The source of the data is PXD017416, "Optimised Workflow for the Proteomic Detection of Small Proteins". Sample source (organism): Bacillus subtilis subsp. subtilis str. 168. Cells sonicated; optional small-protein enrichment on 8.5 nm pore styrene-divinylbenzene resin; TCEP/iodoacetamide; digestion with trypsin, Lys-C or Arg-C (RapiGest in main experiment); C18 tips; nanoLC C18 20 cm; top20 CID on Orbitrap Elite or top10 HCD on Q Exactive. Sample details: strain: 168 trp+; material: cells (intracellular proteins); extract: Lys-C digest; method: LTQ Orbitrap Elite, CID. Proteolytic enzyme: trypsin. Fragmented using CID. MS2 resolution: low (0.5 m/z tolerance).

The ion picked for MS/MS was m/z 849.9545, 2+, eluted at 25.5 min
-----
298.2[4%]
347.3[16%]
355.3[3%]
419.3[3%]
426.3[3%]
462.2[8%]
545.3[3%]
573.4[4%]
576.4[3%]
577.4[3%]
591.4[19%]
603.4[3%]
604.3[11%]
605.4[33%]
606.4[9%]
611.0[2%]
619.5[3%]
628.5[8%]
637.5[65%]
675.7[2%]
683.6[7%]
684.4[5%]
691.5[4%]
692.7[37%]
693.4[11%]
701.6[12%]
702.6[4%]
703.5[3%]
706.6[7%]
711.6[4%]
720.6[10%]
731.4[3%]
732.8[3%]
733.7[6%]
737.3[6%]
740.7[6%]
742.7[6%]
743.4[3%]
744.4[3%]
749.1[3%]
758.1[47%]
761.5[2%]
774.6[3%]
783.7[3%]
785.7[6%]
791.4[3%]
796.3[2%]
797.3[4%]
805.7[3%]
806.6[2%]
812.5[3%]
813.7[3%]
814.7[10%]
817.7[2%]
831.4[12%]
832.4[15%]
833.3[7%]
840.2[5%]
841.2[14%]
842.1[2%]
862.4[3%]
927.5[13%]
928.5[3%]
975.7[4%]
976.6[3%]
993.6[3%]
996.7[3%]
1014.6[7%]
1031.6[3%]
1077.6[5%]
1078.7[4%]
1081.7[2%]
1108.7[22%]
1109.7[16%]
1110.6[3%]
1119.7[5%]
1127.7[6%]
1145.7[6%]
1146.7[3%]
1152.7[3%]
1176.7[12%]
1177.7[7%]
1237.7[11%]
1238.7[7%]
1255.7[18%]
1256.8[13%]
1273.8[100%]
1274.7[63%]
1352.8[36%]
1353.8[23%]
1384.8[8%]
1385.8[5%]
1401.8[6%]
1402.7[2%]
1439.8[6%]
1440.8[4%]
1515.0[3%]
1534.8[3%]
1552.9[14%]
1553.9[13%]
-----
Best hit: AIIQPGGSIRDEDSIK, 99%
Calculated monoisotopic mass: 1697.8948 Da; Precursor error: -0.2 ppm; Intensity explained: 67%; Bonds covered: 13 of 15; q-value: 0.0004; From protein: Bifunctional purine biosynthesis protein PurH (purH, P12048); Position in protein: 478-493; Organism: Bacillus subtilis; Observed mass: 1697.894 Da; Peptide ends: one end was not made by the enzyme; Order not fixed by the main ion series: G7-I9
Ions assigned: 347.3 [y3], 462.2 [y4], 573.4 [y5-H2O], 591.4 [y5], 628.5 [y12-H2O 2+], 637.5 [b7 or y12 2+], 692.7 [y13-H2O 2+], 701.6 [y13 2+], 720.6 [b14 2+], 758.1 [y14 2+], 814.7 [y15 2+], 841.2 [prec-H2O 2+], 862.4 [y7], 993.6 [b10], 1108.7 [b11], 1109.7 [b11 M+1], 1119.7 [y10], 1176.7 [y11], 1177.7 [y11 M+1], 1237.7 [b12], 1238.7 [b12 M+1], 1255.7 [y12-H2O], 1256.8 [y12-H2O M+1], 1273.8 [y12], 1274.7 [y12 M+1], 1352.8 [b13], 1353.8 [b13 M+1], 1384.8 [y13-NH3], 1385.8 [y13-NH3 M+1], 1401.8 [y13], 1402.7 [y13 M+1], 1439.8 [b14], 1440.8 [b14 M+1], 1515.0 [y14], 1534.8 [b15-H2O], 1552.9 [b15], 1553.9 [b15 M+1]